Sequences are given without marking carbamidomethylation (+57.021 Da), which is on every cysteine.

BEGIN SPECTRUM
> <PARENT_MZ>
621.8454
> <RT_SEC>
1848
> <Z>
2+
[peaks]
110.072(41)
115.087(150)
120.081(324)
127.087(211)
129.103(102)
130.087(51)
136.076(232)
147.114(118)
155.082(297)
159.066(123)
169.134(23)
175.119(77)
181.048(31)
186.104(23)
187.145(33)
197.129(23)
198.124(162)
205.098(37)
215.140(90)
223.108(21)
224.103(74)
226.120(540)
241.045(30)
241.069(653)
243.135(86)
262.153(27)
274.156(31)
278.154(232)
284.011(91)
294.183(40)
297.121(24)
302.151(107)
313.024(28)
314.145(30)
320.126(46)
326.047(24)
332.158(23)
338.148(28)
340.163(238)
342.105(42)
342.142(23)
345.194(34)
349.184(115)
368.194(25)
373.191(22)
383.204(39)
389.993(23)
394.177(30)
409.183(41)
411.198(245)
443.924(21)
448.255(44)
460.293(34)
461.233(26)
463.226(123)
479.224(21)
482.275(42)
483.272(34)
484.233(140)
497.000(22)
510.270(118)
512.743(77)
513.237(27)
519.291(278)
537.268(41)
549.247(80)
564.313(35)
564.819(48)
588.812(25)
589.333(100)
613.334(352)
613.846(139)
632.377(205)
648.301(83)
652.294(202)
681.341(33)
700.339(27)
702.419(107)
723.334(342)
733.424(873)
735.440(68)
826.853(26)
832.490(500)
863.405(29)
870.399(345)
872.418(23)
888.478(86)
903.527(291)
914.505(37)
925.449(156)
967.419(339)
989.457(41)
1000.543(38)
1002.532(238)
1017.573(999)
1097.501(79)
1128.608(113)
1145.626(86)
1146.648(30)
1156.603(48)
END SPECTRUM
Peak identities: {"y(1) +R": 175.119, "y(2) +S": 262.153, "y(3) +S": 349.184, "y(4) +V": 448.255, "y(5) +A": 519.291, "y(6) +I": 632.377, "y(7) +T": 733.424, "y(8) +V": 832.490, "y(9) +A": 903.527, "y(10) +N": 1017.573, "y(11) +Q": 1145.626, "b(2) +PQ": 226.120, "b(3) +N": 340.163, "b(4) +A": 411.198, "b(5) +V": 510.270, "y(3)-NH3": 332.158, "y(10)-NH3": 1000.543, "y(11)-NH3": 1128.608, "y(11)-H2O^2": 564.313, "b(4)-NH3": 394.177, "a(2)": 198.124, "a(4)": 383.204, "a(5)": 482.275, "parent-NH3^2": 613.334, "int(TI-CO)": 187.145, "int(TI-H2O)": 197.129, "int(TI)": 215.140, "int(QNA)": 314.145, "y(11)-H2O^2 13C": 564.819}
Potential peptides: {"PQNAVTIAVSSR": "99%"}
Formula: C52H91N17O18
Monoisotopic mass: 1241.6728 Da
Precursor mass error: +2.8 ppm
Explained intensity: 46%
Source protein: Cytosolic 5'-nucleotidase 1A (NT5C1A, Q9BXI3)
Location: 48-59
Protein's organism: Homo sapiens
Observed mass: 1241.676 Da
Order taken from the database: none

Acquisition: The sample under study is from Homo sapiens. The protein sample was treated with trypsin for digestion. Frag. method: HCD.